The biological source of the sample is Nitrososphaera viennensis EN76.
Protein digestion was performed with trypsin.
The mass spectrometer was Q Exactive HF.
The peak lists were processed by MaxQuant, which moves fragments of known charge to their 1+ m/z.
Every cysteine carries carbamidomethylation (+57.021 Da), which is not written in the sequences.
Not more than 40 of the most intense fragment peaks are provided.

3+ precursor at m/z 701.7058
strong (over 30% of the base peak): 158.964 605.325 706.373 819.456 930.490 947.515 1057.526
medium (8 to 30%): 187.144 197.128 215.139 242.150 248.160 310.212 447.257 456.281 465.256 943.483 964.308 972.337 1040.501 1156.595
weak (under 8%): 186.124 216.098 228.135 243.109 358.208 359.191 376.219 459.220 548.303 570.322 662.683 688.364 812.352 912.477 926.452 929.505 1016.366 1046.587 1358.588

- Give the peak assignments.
  187.144: a2
197.128: b2-H2O
215.139: b2
216.098: int(NT)
228.135: int(VQ)
242.150: int(IQ)
243.109: int(QN)
248.160: y2
310.212: b3-H2O
358.208: y3-H2O
359.191: y3-NH3
376.219: y3
447.257: y4
456.281: b4
465.256: y9-H2O++
548.303: y5
570.322: b5
605.325: y6
688.364: y13++
706.373: y7
819.456: y8
926.452: b9-NH3
929.505: y9-H2O
930.490: y9-NH3
943.483: b9
947.515: y9
1040.501: b10-NH3
1046.587: y10
1057.526: b10
1156.595: b11

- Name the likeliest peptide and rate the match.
  ITIQNTGSQNVQITGTAQTK [almost certain]

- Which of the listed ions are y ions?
  y2, y3, y4, y5, y6, y7, y8, y9, y10 and y13.

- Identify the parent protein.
  Emp24/gp25L/p24 family protein (NVIE_023440, A0A060HMA0), residues 101 to 120.

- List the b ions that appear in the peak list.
  b2, b4, b5, b9, b10 and b11.

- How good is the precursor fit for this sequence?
  Taking 701.7062 as the calculated m/z, the error equals -0.6 ppm.